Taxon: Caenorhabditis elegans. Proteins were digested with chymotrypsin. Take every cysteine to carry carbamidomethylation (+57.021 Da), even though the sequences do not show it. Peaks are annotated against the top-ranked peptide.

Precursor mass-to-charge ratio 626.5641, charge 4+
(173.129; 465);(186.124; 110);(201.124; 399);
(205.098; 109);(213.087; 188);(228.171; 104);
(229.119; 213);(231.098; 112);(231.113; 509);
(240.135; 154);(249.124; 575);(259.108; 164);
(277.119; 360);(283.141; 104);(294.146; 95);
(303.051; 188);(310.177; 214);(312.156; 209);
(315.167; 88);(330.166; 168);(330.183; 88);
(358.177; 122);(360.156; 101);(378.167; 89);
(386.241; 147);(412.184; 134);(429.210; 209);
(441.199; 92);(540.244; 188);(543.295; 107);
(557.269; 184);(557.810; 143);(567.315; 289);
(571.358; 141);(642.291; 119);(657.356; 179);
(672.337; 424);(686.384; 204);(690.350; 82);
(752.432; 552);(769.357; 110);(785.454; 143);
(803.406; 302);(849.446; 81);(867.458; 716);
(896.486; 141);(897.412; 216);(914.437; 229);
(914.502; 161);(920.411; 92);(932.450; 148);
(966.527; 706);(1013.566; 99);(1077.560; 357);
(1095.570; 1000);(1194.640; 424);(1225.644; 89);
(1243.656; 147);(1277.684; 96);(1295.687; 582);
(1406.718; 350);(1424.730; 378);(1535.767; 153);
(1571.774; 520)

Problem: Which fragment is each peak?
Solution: 310.18 is y2 +KY, 567.32 is y4 +KE, 752.43 is y6 +GK, 867.46 is y7 +D, 966.53 is y8 +V, 1095.57 is y9 +E, 1194.64 is y10 +V, 1295.69 is y11 +T, 1424.73 is y12 +E, 277.12 is b2 +EF, 690.35 is b6, 932.45 is b8 +NQ, 769.36 is b13++, 849.45 is y7-H2O, 1077.56 is y9-H2O, 1277.68 is y11-H2O, 1406.72 is y12-H2O, 259.11 is b2-H2O, 358.18 is b3-H2O, 543.30 is b5-H2O, 672.34 is b6-H2O, 914.44 is b8-H2O, 249.12 is a2, 173.13 is int. TV-CO, 186.12 is int. KG, 201.12 is int. TV, 213.09 is int. ET-H2O, 228.17 is int. VK, 229.12 is int. VE, 231.10 is int. ET, 312.16 is int. ETV-H2O, 315.17 is int. KGE, 330.17 is int. ETV, 360.16 is int. FET-H2O, 378.17 is int. FET, 386.24 is int. KKE, 429.21 is int. KGEN

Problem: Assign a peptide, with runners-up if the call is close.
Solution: EFVKGENQFETVEVDGKKEKY
Match confidence: 0.99

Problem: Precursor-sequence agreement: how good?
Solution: Error in ppm: -0.2 (calculated m/z 626.5642).